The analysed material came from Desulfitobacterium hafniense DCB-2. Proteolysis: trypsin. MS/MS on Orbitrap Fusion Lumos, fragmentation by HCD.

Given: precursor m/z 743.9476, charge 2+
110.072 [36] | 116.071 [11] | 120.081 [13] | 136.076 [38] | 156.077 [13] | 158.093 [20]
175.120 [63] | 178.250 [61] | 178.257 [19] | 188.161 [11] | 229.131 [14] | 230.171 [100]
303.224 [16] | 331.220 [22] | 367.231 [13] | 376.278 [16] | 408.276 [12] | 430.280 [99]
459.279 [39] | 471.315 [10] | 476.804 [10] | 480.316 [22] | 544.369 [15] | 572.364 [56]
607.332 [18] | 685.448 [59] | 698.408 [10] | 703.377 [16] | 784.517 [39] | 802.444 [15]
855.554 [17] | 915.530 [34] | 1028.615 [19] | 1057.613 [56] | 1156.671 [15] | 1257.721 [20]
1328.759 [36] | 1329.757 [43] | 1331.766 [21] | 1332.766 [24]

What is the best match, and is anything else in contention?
{"[TMT6plex]-TQLLVASDLAAR": "99%"}

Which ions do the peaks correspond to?
* 230.171 = intact tag
* 430.280 = y4+
* 175.120 = y1+
* 685.448 = b4+
* 1057.613 = b8+
* 572.364 = b3+
* 459.279 = b2+
* 784.517 = b5+
* 915.530 = y9+
* 331.220 = b1+
* 158.093 = y1-NH3+
* 1028.615 = y10+
* 855.554 = b6+
* 703.377 = y7+
* 303.224 = a1+
* 1156.671 = y11+
* 544.369 = a3+
* 802.444 = y8+
* 229.131 = y2-NH3+